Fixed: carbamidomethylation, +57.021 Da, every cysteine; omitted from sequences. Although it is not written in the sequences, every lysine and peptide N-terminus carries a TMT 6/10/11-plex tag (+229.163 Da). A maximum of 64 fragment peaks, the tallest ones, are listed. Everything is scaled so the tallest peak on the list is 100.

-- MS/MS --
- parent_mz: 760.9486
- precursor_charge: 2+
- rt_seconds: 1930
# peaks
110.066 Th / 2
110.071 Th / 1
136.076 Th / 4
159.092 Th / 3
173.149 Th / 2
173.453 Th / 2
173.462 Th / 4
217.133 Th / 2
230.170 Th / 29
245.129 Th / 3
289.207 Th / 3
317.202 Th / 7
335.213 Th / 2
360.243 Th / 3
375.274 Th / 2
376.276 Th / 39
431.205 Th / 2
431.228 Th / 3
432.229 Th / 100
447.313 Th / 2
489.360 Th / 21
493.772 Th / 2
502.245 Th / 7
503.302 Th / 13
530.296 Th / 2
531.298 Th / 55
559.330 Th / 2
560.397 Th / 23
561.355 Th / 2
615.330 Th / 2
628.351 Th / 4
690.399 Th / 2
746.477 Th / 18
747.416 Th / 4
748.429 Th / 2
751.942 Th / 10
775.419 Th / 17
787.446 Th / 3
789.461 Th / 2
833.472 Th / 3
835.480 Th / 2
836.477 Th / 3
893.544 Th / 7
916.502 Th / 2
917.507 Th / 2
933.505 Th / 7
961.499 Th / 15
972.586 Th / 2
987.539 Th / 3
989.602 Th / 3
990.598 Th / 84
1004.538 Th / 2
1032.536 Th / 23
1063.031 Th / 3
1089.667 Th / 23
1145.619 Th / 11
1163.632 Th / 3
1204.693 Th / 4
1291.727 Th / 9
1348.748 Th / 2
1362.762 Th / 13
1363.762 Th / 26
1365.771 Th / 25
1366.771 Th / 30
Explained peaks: 376.276 -> y1; 489.360 -> y2; 560.397 -> y3; 746.477 -> y4; 893.544 -> y5; 990.598 -> y6; 1089.667 -> y7; 1204.693 -> y8; 317.202 -> b1; 432.229 -> b2; 531.298 -> b3; 628.351 -> b4; 775.419 -> b5; 961.499 -> b6; 1032.536 -> b7; 1145.619 -> b8; 289.207 -> a1; 503.302 -> a3; 933.505 -> a6; 1004.538 -> a7; 751.942 -> precursor-H2O++; 217.133 -> PF-CO internal; 245.129 -> PF internal; 431.205 -> PFW internal; 502.245 -> PFWA internal; 615.330 -> PFWAI internal; 159.092 -> immonium W; 230.170 -> cleaved tag
Top hit: SDVPFWAIK [0.99]
Mods: only the fixed ones
Chemical formula: C68[13C]8H115N13[15N]2O17
Precursor error: +1.4 ppm
Cleavages seen: 8 of 8
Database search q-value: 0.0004
Residues the ladder does not order: none

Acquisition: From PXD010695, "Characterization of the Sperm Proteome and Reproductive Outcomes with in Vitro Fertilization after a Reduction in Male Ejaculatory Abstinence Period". The sample derives from Homo sapiens. Recorded for this sample: material: sperm from semen; clinical group: normal. Digestion of the proteins employed trypsin. MS2 spectra: HCD, acquired on Orbitrap Fusion.